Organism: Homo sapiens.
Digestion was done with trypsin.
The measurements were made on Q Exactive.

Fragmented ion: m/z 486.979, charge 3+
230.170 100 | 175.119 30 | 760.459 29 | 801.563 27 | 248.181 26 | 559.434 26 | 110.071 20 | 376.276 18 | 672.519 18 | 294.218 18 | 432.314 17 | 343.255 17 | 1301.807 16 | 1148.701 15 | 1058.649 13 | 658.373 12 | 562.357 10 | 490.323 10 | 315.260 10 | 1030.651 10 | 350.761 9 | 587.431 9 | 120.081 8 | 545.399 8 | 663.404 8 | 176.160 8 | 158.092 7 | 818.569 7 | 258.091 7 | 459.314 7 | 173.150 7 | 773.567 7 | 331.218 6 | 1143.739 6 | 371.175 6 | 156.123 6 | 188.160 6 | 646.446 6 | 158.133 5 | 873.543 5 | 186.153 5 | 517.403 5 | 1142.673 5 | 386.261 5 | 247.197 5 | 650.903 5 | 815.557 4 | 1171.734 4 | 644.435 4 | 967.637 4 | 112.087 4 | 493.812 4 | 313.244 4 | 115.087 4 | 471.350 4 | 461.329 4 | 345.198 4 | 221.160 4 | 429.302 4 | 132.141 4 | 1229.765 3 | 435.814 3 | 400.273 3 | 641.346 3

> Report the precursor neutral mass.
That works out to 1457.915 Da: (m/z − 1.00728) × 3.

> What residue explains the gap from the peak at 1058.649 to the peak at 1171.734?
Delta = 113.085; match: leucine or isoleucine (L/I) (residue mass 113.084).

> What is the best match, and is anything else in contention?
#1 (+229.16)-TLK(+229.16)PC(+57.02)LLR, probability 0.95

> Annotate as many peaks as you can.
175.119 -> y1; 658.373 -> y5; 331.218 -> b1; 801.563 -> b3; 1058.649 -> b5; 1171.734 -> b6; 158.092 -> y1-NH3; 641.346 -> y5-NH3; 773.567 -> a3; 1030.651 -> a5; 1143.739 -> a6; 112.087 -> immonium R-NH3; 230.170 -> tag ion

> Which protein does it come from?
DNA fragmentation factor subunit alpha (DFFA, O00273), residues 17 to 24.

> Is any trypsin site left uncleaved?
Zero missed sites.

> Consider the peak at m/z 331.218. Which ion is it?
The m/z 331.218 peak is b1, meaning the first residue (T), charge 1+.